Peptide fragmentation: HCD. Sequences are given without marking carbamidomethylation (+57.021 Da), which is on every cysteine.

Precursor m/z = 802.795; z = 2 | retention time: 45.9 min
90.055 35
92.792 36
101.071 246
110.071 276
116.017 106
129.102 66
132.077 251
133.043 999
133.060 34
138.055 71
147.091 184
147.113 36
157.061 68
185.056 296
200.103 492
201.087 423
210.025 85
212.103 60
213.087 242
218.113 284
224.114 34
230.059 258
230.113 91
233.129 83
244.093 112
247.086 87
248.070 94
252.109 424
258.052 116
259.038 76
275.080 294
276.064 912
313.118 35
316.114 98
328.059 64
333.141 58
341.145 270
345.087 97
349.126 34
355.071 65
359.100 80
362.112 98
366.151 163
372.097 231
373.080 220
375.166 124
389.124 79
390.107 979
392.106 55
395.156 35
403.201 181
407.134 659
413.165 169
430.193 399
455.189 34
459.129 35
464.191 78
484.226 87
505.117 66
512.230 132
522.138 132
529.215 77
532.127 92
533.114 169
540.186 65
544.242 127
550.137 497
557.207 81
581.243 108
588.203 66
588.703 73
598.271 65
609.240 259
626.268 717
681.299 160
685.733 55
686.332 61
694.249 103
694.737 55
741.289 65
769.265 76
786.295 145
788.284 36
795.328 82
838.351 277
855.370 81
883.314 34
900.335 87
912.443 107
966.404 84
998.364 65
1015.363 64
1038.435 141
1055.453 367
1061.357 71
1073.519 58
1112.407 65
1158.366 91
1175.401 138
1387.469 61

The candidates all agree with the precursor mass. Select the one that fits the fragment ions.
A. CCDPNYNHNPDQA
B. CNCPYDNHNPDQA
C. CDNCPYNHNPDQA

Pick C, CDNCPYNHNPDQA. Match counts for b and y ions: 13 for A, 14 for B and 17 for C.

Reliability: 99%
Ion assignments:
y1 90.055
y2 218.113
y3 333.141
y4 430.193
y5 544.242
y6 681.299
y6^2+ 341.145
y7 795.328
y9 1055.453
b2 276.064
b3 390.107
b4 550.137
b8 1061.357
b9 1175.401
b9^2+ 588.203
b11 1387.469
b11^2+ 694.249
y2-H2O 200.103
y2-NH3 201.087
y3-NH3 316.114
y4-NH3 413.165
y9-NH3 1038.435
b2-H2O 258.052
b3-H2O 372.097
b3-NH3 373.080
b4-H2O 532.127
b4-NH3 533.114
b9-NH3 1158.366
b11-NH3^2+ 685.733
a1 133.043
a2 248.070
a3 362.112
NP internal 212.103
PD internal 213.087
NH-CO internal 224.114
DQ internal 244.093
NC-CO internal 247.086
NH internal 252.109
NC internal 275.080
NHN internal 366.151
PYN internal 375.166
NPDQ internal 455.189
HNPD internal 464.191
YNHN internal 529.215
PYNHN internal 626.268
immonium Q 101.071
immonium H 110.071
b9^2+ 13C 588.703